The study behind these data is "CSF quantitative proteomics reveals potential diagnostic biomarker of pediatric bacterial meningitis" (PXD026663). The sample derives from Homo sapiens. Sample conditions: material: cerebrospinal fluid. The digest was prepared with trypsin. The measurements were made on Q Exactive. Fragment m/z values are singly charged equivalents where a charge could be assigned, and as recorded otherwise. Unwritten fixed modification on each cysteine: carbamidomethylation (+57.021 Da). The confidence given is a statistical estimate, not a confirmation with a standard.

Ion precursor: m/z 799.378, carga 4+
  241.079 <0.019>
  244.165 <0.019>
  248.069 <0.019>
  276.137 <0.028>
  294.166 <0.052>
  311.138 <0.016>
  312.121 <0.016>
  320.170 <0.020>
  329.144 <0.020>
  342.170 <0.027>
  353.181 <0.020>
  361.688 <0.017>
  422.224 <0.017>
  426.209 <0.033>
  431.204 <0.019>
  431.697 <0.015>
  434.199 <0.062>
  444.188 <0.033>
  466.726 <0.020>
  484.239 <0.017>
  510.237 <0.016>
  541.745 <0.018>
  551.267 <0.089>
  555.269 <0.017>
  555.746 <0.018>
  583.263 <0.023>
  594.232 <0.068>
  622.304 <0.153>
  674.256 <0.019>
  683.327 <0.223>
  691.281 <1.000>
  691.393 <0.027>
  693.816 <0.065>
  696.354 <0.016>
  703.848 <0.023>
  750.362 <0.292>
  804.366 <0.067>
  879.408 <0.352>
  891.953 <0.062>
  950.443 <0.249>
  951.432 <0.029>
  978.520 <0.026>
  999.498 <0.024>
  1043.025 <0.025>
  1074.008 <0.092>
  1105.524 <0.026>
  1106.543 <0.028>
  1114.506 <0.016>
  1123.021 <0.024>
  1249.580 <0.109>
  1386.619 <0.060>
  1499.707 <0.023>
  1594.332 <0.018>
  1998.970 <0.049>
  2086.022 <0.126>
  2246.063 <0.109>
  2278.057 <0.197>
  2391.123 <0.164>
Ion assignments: 691.28 -> y6; 879.41 -> b7; 750.36 -> b6; 950.44 -> b8; 2278.06 -> b21; 2391.12 -> b22; 622.30 -> b5; 1249.58 -> y12; 1074.01 -> b20²⁺; 551.27 -> b4; 594.23 -> y5; 804.37 -> y7; 693.82 -> y13²⁺; 434.20 -> y4; 891.95 -> y17²⁺; 1386.62 -> y13; 294.17 -> b2; 276.14 -> b4²⁺; 1105.52 -> y10; 1043.03 -> y20²⁺; 1123.02 -> y21²⁺; 999.50 -> y19²⁺; 1499.71 -> y14; 329.14 -> internal-QEA; 466.73 -> b8-H2O²⁺; 674.26 -> y6-NH3; 431.20 -> b7-H2O²⁺; 248.07 -> internal-CS; 555.75 -> b9²⁺; 422.22 -> b3; 1114.51 -> y21-NH3²⁺; 431.70 -> b7-NH3²⁺
Peptide candidates:
1. RHQEAQEACSSQGLILHGSGMLLPCGSDR 99%
Elemental formula: C129H212N44O45S3
Monoisotopic mass: 3193.4815 Da
Intensity explained: 78%
Bond coverage: 20 of 28
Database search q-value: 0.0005